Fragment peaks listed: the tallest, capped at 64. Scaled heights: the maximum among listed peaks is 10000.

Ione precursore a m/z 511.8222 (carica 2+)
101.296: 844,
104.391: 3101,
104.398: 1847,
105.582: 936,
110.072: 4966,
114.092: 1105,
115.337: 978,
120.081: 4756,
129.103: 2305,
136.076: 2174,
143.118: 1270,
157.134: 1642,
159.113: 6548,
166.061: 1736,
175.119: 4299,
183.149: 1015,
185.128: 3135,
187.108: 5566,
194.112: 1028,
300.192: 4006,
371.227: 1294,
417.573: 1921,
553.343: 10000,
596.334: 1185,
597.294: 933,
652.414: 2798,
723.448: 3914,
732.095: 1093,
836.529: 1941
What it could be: {"SVIAVPPLAR": 0.99}
Mods: none | Molecular formula: C47H83N13O12 | Calculated mass: 1021.6284 Da | Precursor mass error: +1.4 ppm | Matched intensity: 58% | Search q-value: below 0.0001 | From protein: Dihydrodipicolinate synthetase domain protein (L490_1791, A0ABR4RDG0) | Observed mass: 1021.630 Da | Residues the ladder does not order: S1-V2, P6-A9
Fragment ions:
y1	175.119
y5	553.343
y6	652.414
y7	723.448
y8	836.529
b2	187.108
b3	300.192
b4	371.227
a2	159.113
int IA-CO	157.134
int IA	185.128

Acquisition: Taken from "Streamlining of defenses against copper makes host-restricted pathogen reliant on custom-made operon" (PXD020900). Species: Bordetella bronchiseptica. Sample details: material: cells; medium: Stainer-Scholte medium. Protease used: trypsin. The mass spectrometer used for acquisition was Q Exactive.